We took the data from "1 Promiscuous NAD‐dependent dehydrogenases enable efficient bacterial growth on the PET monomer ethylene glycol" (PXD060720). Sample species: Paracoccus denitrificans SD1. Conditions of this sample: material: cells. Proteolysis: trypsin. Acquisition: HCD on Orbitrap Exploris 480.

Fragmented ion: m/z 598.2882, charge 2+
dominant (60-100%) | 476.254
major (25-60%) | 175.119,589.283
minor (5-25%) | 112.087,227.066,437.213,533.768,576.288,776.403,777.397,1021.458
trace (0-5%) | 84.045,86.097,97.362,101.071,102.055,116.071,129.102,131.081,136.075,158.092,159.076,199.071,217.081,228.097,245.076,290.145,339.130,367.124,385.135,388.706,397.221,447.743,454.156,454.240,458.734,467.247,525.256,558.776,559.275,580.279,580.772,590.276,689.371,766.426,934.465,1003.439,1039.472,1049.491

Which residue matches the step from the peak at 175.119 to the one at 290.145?
Spacing 115.026 -> aspartate (D), residue mass 115.027.

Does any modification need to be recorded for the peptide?
No, there is none to report.

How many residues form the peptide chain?
Residues: 10.

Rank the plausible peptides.
EDGTSIRFDR
Reliability: 99%

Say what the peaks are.
imm(E-H2O) = 84.05, imm(L/I) = 86.10, a1 = 102.06, imm(R-NH3) = 112.09, int GT-CO = 131.08, y1-NH3 = 158.09, int GT = 159.08, y1 = 175.12, a2 = 217.08, b2-H2O = 227.07, b2 = 245.08, y2 = 290.15, b4-H2O = 385.14, y6-NH3^2+ = 388.71, y6^2+ = 397.22, y3 = 437.21, y7^2+ = 447.74, y8-H2O^2+ = 467.25, y8^2+ = 476.25, y9-NH3^2+ = 525.26, y9^2+ = 533.77, y4-NH3 = 576.29, p-H2O^2+ = 589.28, y5-NH3 = 689.37, y6-NH3 = 776.40, y8-NH3 = 934.47, b9-H2O = 1003.44, b9 = 1021.46, y9-NH3 = 1049.49

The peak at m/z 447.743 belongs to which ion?
The peak at m/z 447.743 is assigned to y7^2+, which represents the last 7 residues (TSIRFDR), charge 2+.

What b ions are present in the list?
b2 and b9.

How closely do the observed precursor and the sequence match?
The calculated value is m/z 598.2887, and the resulting error is -0.9 ppm.